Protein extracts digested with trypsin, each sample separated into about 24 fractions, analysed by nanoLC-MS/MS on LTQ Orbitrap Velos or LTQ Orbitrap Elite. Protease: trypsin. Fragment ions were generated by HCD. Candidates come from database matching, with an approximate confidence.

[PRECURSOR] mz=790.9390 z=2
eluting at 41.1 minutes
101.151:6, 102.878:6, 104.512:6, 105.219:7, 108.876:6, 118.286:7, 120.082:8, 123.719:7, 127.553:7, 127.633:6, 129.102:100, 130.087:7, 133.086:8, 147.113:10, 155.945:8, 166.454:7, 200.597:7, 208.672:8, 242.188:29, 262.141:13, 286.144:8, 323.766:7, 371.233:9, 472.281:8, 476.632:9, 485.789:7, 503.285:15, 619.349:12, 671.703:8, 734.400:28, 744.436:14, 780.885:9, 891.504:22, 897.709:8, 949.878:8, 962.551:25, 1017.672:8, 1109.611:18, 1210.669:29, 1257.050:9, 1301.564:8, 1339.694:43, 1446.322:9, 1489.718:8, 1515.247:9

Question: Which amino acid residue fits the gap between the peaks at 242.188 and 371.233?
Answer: It works out to 129.045, which fits glutamate (E) (residue mass 129.043).

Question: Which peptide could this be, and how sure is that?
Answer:
1. LKETFAFIQQLDK [0.99]

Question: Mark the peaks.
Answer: 120.082 F immonium, 129.102 y1-H2O, 130.087 y1-NH3, 147.113 y1, 242.188 b2, 262.141 y2, 371.233 b3, 472.281 b4, 503.285 y4, 619.349 b5, 734.400 y12 2+, 744.436 y6, 891.504 y7, 962.551 y8, 1109.611 y9, 1210.669 y10, 1339.694 y11

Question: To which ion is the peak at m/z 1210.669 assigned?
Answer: What appears at m/z 1210.669 is y10, namely the last 10 residues (TFAFIQQLDK), charge 1+.

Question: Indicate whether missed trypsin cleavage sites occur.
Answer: The number of missed sites is 1: after K2.

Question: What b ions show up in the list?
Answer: b2, b3, b4 and b5.

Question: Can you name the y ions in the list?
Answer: y1, y2, y4, y6, y7, y8, y9, y10, y11 and y12.